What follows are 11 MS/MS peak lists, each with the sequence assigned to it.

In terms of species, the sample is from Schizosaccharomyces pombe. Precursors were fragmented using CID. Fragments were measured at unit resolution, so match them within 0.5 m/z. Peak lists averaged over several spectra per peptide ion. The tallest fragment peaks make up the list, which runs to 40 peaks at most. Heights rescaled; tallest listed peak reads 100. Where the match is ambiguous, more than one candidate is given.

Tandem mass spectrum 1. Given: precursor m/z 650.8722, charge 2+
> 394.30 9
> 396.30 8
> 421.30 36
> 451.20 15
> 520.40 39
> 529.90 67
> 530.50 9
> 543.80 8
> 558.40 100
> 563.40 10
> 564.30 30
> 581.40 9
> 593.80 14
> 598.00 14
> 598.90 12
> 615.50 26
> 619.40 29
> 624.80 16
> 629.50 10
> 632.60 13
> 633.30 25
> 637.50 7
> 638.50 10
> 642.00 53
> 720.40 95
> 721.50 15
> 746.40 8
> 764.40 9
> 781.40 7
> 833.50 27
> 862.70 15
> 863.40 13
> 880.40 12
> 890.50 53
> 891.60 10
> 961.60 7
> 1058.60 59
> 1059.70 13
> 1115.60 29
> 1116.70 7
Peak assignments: y(3) 421.30; b(6)-NH3 451.20; y(4) 520.40; y(10)²⁺ 529.90; y(11)²⁺ 558.40; b(7)-NH3 564.30; b(7) 581.40; y(12)²⁺ 593.80; y(5) 619.40; parent-H2O²⁺ 642.00; y(6) 720.40; y(6) 13C 721.50; b(9)-NH3 764.40; b(9) 781.40; y(7) 833.50; b(10)-NH3 863.40; b(10) 880.40; y(8) 890.50; y(8) 13C 891.60; y(9) 961.60; y(10) 1058.60; y(10) 13C 1059.70; y(11) 1115.60; y(11) 13C 1116.70
Interpretation: NAGPAGITVVFVR (confidence 0.99)
From protein: Putative phosphoserine aminotransferase (SPAC1F12.07, Q10349); Organism: Schizosaccharomyces pombe

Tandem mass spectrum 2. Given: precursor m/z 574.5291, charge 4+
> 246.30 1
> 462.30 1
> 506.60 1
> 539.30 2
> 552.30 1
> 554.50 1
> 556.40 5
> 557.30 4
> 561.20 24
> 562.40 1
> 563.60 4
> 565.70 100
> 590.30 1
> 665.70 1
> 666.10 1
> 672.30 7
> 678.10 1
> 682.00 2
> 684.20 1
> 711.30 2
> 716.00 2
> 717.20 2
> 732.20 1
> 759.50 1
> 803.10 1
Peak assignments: y(11)²⁺ 561.20
Interpretation: KDGEETSSVNKPSASSTQTDVK (confidence 0.90)
From protein: Uncharacterized zinc transporter P8A3.03 (SPAP8A3.03, Q9UT11); Organism: Schizosaccharomyces pombe

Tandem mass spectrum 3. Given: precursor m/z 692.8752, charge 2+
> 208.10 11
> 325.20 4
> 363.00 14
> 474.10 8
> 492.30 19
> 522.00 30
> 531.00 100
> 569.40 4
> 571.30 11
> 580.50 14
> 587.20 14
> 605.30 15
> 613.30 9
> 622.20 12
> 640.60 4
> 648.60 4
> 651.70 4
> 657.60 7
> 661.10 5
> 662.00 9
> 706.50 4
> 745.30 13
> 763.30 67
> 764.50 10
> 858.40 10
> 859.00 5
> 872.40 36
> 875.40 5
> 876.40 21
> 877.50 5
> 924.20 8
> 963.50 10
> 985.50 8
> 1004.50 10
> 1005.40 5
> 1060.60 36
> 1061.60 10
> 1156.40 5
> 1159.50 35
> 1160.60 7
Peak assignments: b(2)-H2O 208.10; b(3) 325.20; y(3) 363.00; y(4)-H2O 474.10; y(4) or b(5)-NH3 492.30; y(10)-H2O²⁺ 522.00; y(10)²⁺ 531.00; y(11)-H2O²⁺ 571.30; y(11)²⁺ 580.50; y(5)-H2O 587.20; y(5) 605.30; b(6) 622.20; b(7)-H2O 661.10; y(6) 706.50; y(7)-H2O 745.30; y(7) 763.30; y(8)-H2O 858.40; b(9)-H2O 875.40; y(8) 876.40; y(8) 13C 877.50; y(9) 963.50; b(10)-H2O 1004.50; y(10) 1060.60; y(10) 13C 1061.60; y(11) 1159.50; y(11) 13C 1160.60
Interpretation: QPVPSLGTIESTR (confidence 0.99)
From protein: Zuotin (zuo1, Q9Y7I8); Organism: Schizosaccharomyces pombe

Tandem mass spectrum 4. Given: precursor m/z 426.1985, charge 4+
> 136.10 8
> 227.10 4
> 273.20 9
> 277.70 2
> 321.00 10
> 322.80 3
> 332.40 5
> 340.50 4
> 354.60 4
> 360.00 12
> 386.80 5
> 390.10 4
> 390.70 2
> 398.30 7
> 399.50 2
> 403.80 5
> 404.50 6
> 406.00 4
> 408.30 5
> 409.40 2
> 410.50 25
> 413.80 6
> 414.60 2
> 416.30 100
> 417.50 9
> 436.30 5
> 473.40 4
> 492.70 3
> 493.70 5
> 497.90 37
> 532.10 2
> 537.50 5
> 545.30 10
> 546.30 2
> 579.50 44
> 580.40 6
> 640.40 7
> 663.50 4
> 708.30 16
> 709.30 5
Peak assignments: Y immonium 136.10; b(4)²⁺ 273.20; y(6)²⁺ 360.00; b(3) 398.30; y(7)²⁺ 416.30; b(6)²⁺ 436.30; y(8)²⁺ 497.90; b(4) 545.30; b(4) 13C 546.30; y(9)²⁺ 579.50; b(5) 708.30
Interpretation: M[Oxidation]HLM[Oxidation]YYLNDEGKR (confidence 0.99)
From protein: H/ACA ribonucleoprotein complex subunit nop10 (nop10, Q9P7M5); Organism: Schizosaccharomyces pombe

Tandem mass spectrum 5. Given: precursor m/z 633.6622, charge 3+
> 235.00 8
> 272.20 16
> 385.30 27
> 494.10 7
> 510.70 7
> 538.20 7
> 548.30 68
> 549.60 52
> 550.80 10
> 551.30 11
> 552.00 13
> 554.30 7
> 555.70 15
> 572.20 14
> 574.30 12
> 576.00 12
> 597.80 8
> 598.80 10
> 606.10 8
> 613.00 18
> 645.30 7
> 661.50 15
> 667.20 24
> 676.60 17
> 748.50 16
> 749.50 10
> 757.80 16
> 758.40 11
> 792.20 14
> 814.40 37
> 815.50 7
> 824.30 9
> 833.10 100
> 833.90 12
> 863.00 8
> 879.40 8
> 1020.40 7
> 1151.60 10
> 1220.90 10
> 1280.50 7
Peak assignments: b(2) 235.00; y(2) 272.20; y(3) 385.30; b(9)²⁺ 510.70; y(4) 548.30; y(9)²⁺ 554.30; b(5) 574.30; b(6) 645.30; y(5) 661.50; b(12)²⁺ 676.60; y(6) 748.50; y(6) 13C 749.50; b(13)²⁺ 757.80; b(14)²⁺ 814.40; y(14)²⁺ 833.10; b(15)²⁺ 863.00; y(7) 879.40; b(9) 1020.40; b(10) 1151.60
Interpretation: SFPEIAFEVMSLYIPR (confidence 0.99)
From protein: Threonine synthase (thrc, Q42598); Organism: Schizosaccharomyces pombe

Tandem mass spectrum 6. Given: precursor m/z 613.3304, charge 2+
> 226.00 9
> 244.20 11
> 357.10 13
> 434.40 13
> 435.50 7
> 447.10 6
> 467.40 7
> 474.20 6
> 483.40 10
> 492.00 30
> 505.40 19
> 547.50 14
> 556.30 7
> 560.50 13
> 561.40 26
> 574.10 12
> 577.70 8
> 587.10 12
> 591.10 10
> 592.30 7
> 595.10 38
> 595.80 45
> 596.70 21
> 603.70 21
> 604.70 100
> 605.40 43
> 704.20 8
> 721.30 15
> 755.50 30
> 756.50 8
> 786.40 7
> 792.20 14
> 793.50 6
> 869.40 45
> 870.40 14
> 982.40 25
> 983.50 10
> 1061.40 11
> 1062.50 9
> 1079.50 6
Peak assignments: b(2)-H2O 226.00; b(2) or y(5)-H2O²⁺ 244.20; b(3) 357.10; y(4) 434.40; y(9)²⁺ 492.00; y(5) 505.40; y(10)²⁺ 556.30; b(5)-NH3 591.10; parent-H2O²⁺ 604.70; b(6)-NH3 704.20; b(6) 721.30; y(7) 755.50; y(7) 13C 756.50; b(7) 792.20; y(8) 869.40; y(8) 13C 870.40; y(9) 982.40; y(9) 13C 983.50; b(10)-H2O 1061.40; b(10) 1079.50
Interpretation: NELNHLASTVK (confidence 0.99)
From protein: Probable UTP--glucose-1-phosphate uridylyltransferase (fyu1, P78811); Organism: Schizosaccharomyces pombe

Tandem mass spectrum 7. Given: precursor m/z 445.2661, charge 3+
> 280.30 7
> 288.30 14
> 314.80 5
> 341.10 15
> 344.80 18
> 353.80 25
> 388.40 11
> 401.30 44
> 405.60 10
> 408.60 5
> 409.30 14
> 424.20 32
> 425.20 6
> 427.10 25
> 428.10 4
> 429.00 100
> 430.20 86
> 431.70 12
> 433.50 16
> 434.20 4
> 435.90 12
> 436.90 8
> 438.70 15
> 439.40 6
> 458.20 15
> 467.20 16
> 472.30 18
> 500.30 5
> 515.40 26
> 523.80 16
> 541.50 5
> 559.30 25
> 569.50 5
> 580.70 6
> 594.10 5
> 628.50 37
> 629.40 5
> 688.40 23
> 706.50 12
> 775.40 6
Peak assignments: y(5)²⁺ 280.30; y(2) 288.30; b(6)²⁺ 314.80; y(6)²⁺ 353.80; b(7)²⁺ 388.40; y(3) 401.30; b(8)²⁺ 431.70; parent-H2O³⁺ 439.40; b(9)²⁺ or y(8)²⁺ 467.20; y(4) 472.30; b(5) 515.40; b(10)²⁺ 523.80; y(5)-H2O 541.50; y(5) 559.30; b(11)²⁺ 580.70; b(6) 628.50; b(6) 13C 629.40; y(6) 706.50; b(7) 775.40
Interpretation: KDTGLIFSALLR (confidence 0.98)
From protein: Mo25-like protein (pmo25, Q9P7Q8); Organism: Schizosaccharomyces pombe

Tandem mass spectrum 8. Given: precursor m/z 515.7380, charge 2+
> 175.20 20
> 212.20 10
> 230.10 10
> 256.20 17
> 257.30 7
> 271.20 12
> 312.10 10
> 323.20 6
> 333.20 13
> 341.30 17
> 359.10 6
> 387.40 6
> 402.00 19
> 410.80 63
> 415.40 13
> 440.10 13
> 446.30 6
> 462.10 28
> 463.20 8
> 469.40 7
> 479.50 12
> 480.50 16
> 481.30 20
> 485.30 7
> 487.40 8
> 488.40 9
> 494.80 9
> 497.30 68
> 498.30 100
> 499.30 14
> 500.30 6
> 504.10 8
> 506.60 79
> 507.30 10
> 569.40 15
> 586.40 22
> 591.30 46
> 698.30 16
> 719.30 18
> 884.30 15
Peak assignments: b(3) 312.10; y(3) 333.20; y(7)²⁺ 410.80; b(4) 440.10; y(4) 462.10; y(4) 13C 463.20; parent-H2O²⁺ 506.60; b(5) 569.40; y(5) 591.30; b(6) 698.30; y(6) 719.30; b(8) 884.30
Interpretation: Q[Gln->pyro-Glu]VTQEEGEK (confidence 0.99)
From protein: GTP-binding protein ryh1 (ryh1, P17608); Organism: Schizosaccharomyces pombe

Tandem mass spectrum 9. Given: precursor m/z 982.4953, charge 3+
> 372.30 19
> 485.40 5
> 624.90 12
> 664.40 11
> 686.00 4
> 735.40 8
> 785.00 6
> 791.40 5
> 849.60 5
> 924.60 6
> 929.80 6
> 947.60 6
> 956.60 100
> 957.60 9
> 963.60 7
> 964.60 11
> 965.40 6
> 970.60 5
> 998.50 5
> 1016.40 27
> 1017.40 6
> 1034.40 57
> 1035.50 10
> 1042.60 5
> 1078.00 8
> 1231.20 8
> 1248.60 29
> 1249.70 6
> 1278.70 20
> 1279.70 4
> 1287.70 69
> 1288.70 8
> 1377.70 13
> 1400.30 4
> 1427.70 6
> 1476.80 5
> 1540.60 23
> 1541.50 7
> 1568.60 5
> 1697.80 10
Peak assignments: y(3) 372.30; y(4) 485.40; y(10)²⁺ 624.90; a(7) 664.40; b(15)²⁺ 686.00; b(16)²⁺ 735.40; b(17)²⁺ 785.00; b(8) 791.40; b(18)²⁺ 849.60; y(7) 924.60; y(17)-H2O²⁺ 947.60; y(17)²⁺ 956.60; b(10) 963.60; b(11)-H2O 1016.40; b(11) 1034.40; b(11) 13C 1035.50; y(19)²⁺ 1042.60; y(20)²⁺ 1078.00; b(24)²⁺ 1231.20; y(10) 1248.60; y(10) 13C 1249.70; b(25)-H2O²⁺ 1278.70; b(25)²⁺ 1287.70; y(11) 1377.70; y(12) 1476.80; b(17) 1568.60; b(18) 1697.80
Interpretation: QFQSGGSVATAPPAAVVEPINEM[Oxidation]YLPQK (confidence 0.90)
From protein: Tryptophan synthase (trp2, O13831); Organism: Schizosaccharomyces pombe

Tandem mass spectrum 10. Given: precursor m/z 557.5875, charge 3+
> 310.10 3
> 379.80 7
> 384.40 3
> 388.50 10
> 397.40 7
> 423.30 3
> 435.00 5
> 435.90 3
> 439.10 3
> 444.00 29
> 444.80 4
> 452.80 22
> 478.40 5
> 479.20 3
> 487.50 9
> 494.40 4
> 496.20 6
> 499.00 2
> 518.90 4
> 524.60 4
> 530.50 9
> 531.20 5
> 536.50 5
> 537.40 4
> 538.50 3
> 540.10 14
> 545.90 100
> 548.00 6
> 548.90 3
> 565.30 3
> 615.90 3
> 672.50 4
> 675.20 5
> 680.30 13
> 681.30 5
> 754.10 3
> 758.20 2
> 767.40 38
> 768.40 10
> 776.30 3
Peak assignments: y(2) 310.10; b(6)²⁺ 388.50; y(3) 423.30; b(7)²⁺ 452.80; y(4) 494.40; b(8)²⁺ 496.20; y(5) 565.30; b(5) 675.20; y(6) 680.30; y(7) 767.40; y(7) 13C 768.40; b(6) 776.30
Interpretation: M[Oxidation]FHENTQSDAALYK (confidence 0.99)
From protein: C-1-tetrahydrofolate synthase, cytoplasmic (SPBC839.16, Q8WZJ7); Organism: Schizosaccharomyces pombe

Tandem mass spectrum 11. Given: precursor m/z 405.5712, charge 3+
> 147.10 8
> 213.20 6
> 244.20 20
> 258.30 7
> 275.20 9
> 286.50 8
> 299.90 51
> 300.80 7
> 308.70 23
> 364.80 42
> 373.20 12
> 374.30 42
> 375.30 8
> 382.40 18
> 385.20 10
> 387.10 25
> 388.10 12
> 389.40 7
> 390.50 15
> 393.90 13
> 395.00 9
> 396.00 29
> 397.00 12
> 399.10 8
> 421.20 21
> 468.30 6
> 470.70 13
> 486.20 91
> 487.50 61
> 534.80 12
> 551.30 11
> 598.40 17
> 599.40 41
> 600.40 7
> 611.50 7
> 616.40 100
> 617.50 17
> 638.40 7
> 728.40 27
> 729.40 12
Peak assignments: y(1) 147.10; b(2) 244.20; y(2) 275.20; y(5)-H2O²⁺ or b(5)²⁺ 299.90; y(5)²⁺ 308.70; b(6)²⁺ 364.80; b(3) 373.20; y(3) 374.30; y(3) 13C 375.30; b(7)²⁺ 421.20; b(4)-H2O 468.30; b(8)²⁺ 470.70; b(4) or y(8)²⁺ 486.20; y(4) 487.50; b(9)²⁺ or y(9)-H2O²⁺ 534.80; y(5)-H2O 598.40; b(5) 599.40; b(5) 13C 600.40; y(5) 616.40; y(5) 13C 617.50; b(6) 728.40
Interpretation: KDEIIEIVQK (confidence 0.99)
From protein: Myosin-1 (myo1, Q9Y7Z8); Organism: Schizosaccharomyces pombe